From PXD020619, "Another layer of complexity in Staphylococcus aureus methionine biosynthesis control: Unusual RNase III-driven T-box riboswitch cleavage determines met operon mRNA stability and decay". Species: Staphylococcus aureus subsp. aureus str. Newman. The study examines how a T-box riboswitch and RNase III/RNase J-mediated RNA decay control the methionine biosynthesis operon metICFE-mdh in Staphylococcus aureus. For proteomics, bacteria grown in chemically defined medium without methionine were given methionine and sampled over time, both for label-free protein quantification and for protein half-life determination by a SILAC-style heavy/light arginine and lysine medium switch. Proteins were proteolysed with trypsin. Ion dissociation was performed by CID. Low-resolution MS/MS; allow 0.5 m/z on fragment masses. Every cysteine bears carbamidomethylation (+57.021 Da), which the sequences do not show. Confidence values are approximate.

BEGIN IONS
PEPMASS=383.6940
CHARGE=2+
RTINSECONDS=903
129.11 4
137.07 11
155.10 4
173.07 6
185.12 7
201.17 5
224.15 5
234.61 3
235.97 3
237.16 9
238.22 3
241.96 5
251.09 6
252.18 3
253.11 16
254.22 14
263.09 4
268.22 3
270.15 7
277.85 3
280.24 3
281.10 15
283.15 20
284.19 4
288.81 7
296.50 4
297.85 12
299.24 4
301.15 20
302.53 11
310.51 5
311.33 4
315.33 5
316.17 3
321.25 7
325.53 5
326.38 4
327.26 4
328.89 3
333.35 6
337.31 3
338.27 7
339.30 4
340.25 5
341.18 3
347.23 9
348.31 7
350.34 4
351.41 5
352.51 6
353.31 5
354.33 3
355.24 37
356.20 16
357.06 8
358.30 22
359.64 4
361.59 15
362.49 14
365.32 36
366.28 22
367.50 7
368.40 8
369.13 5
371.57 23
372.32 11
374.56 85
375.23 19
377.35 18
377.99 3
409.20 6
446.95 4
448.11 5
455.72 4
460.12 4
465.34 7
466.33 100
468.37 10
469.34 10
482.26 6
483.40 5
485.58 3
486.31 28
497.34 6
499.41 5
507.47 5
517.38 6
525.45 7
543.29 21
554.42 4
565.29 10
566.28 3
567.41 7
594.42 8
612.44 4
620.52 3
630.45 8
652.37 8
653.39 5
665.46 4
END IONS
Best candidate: DGQPVDK(+8.01) - firm, 99%
Formula: C25[13C]6H51N7[15N]2O13
Matched intensity: 28%
Backbone bonds with an ion: 4 of 6
Order not shown by the fragments: D1-G2, D6-K7
Fragment assignments: 466.33: y4+, 374.56: p-H2O++, 301.15: b3+, 283.15: b3-H2O+, 253.11: y2-NH3+, 297.85: y5++, 137.07: y1-H2O+, 270.15: y2+, 173.07: b2+, 369.13: y3+